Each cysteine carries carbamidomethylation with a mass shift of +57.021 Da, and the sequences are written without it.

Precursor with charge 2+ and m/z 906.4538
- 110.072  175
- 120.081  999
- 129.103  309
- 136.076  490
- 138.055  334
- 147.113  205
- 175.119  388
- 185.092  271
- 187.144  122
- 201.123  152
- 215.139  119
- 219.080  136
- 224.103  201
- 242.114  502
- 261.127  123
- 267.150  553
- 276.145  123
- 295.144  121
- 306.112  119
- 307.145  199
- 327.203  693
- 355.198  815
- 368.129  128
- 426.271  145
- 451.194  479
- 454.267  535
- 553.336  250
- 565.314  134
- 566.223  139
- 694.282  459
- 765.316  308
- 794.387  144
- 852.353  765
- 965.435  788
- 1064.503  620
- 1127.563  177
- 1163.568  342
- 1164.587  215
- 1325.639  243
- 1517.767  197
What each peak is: y1 (147.113), y2 (307.145), y4 (451.194), y5 (566.223), y7 (694.282), y8 (765.316), y9 (852.353), y10 (965.435), y11 (1064.503), y12 (1163.568), y16 (1517.767), b2 (295.144), y1-H2O (129.103), a2 (267.150), internal PS (185.092), internal LS (201.123), internal PSG-H2O (224.103), internal PSG (242.114), internal PSGI (355.198), internal PSGIV (454.267), internal PSGIVV (553.336), immonium F (120.081)
Rank 1: FFPSGIVVLSAGADGSCK
Match probability: 0.99
Molecular formula: C81H126N20O25S; Calculated monoisotopic mass: 1810.8924 Da; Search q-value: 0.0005; Protein's organism: Spodoptera frugiperda; Neutral mass: 1810.893 Da

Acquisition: Organisms in this study: Spodoptera frugiperda and Trichoplusia ni. Experimental condition: strain: Sf21; material: cells; extract: tryptic peptides, high pH reversed-phase prefractionated; method: MaxQuant Andromeda peak list, HCD FTMS. Peptides were produced with trypsin as the protease. Processing: isotope clusters collapsed and converted to charge 1; other peaks left as measured.